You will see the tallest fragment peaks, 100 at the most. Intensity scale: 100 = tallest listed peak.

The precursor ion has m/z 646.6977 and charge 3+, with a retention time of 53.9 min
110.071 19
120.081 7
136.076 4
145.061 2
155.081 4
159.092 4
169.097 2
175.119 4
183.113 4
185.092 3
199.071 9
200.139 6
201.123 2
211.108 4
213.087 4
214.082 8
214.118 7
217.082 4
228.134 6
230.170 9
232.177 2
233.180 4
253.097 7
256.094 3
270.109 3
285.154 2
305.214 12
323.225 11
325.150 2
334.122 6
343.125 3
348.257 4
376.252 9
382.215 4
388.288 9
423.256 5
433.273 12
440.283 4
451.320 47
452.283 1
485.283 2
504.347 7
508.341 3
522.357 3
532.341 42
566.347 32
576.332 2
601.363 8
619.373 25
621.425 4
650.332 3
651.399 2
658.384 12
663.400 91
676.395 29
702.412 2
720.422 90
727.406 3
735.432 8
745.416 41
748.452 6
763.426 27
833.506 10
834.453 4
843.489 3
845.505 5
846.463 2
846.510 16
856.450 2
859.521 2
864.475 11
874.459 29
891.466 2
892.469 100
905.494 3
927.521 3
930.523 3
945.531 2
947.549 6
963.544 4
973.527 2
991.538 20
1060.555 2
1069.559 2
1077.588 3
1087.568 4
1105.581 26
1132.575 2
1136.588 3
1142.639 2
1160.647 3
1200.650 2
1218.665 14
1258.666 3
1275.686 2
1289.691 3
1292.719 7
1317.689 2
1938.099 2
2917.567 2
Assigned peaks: 451.320 [y1 +K[+304.2071]], 566.347 [y2 +D], 663.400 [y3 +P], 720.422 [y4 +G], 833.506 [y5 +L], 947.549 [y6 +N], 376.252 [b1 +[+304.2071]-A], 433.273 [b2 +G], 532.341 [b3 +V], 619.373 [b4 +S], 676.395 [b5 +G], 763.426 [b6 +S], 892.469 [b7 +E], 991.538 [b8 +V], 1105.581 [b9 +N], 1218.665 [b10 +L], 1275.686 [b11 +G], 702.412 [y4-H2O], 930.523 [y6-NH3], 601.363 [b4-H2O], 658.384 [b5-H2O], 745.416 [b6-H2O], 874.459 [b7-H2O], 973.527 [b8-H2O], 1087.568 [b9-H2O], 1200.650 [b10-H2O], 1258.666 [b11-NH3], 348.257 [a1], 504.347 [a3], 735.432 [a6], 864.475 [a7], 963.544 [a8], 1077.588 [a9], 145.061 [SG internal], 155.081 [GP internal], 185.092 [PD-CO internal], 199.071 [SE-H2O internal], 200.139 [NL-CO internal], 213.087 [PD internal], 214.118 [VN internal], 217.082 [SE internal], 228.134 [NL internal], 270.109 [GPD internal], 285.154 [NLG internal], 305.214 [intact tag]
Assignment: [+304.2071]-AGVSGSEVNLGPDK[+304.2071]
Est. probability: 0.99
Calculated mass: 1937.0715 Da; Intensity explained: 78%; Bonds covered: 13 of 13; From protein: RILP-like protein 2 (Rilpl2, Q6AYA0); Residues: 96-109; Organism: Rattus norvegicus

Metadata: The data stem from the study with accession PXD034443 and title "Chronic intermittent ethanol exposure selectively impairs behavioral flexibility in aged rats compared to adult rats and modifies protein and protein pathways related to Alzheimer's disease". The biological source of the sample is Rattus norvegicus. Sample conditions: material: hippocampus; time: young adult (8 weeks old at start); tmt mix: ethanol gavage and water gavage rats; fraction: 22. Digestion: trypsin. These spectra were measured on Q Exactive HF.